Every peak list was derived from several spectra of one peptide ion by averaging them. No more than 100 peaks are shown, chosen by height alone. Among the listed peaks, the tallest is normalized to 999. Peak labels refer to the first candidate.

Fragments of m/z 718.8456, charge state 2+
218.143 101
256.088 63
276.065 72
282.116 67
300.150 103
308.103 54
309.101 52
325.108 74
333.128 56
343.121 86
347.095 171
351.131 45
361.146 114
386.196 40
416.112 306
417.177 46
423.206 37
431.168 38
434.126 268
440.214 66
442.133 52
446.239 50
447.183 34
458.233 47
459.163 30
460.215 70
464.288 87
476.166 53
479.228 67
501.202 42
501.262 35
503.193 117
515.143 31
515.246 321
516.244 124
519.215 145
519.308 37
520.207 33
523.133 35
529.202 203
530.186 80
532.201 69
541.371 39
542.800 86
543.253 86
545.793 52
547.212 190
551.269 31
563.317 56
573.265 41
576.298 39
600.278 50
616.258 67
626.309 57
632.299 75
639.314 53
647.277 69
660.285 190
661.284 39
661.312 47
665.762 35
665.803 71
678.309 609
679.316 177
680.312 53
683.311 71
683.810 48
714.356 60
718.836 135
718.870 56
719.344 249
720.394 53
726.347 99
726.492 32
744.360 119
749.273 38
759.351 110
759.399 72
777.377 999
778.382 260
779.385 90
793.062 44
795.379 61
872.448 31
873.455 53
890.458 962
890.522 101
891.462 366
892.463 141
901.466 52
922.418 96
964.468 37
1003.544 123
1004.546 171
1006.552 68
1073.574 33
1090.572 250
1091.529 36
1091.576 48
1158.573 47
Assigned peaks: 458.233 [y4+], 515.246 [y5+ +G], 678.309 [y6+ +Y], 777.377 [y7+ +V], 890.458 [y8+ +I], 1003.544 [y9+ +L], 1090.572 [y10+ +S], 545.793 [y10++], 683.311 [y12++ +DC[+57.0215]], 347.095 [b3+ +ADC[+57.0215]], 434.126 [b4+ +S], 547.212 [b5+ +L], 660.285 [b6+ +I], 759.351 [b7+ +V], 922.418 [b8+ +Y], 440.214 [y4-H2O+], 872.448 [y8-H2O+], 416.112 [b4-H2O+], 529.202 [b5-H2O+], 519.215 [a5+], 632.299 [a6+], 718.836 [precursor++], 276.065 [internal DC[+57.0215]], 282.116 [internal GSH], 361.146 [internal C[+57.0215]SL], 476.166 [internal DC[+57.0215]SL], 516.244 [y5+ iso1], 661.284 [b6+ iso1], 679.316 [y6+ iso1], 680.312 [y6+ iso2], 683.810 [y12++ iso1], 778.382 [y7+ iso1], 779.385 [y7+ iso2], 891.462 [y8+ iso1], 892.463 [y8+ iso2], 1091.576 [y10+ iso1]
Assignment: ADC[+57.0215]SLIVYGSHSK 99%
Chemical formula: C61H97N17O21S | Calculated mass: 1435.6766 Da | Bonds covered: 8 of 12 | Residues the ladder does not order: D2-C3, S10-K13

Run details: Organism: Zea mays. Method used for fragmentation: CID.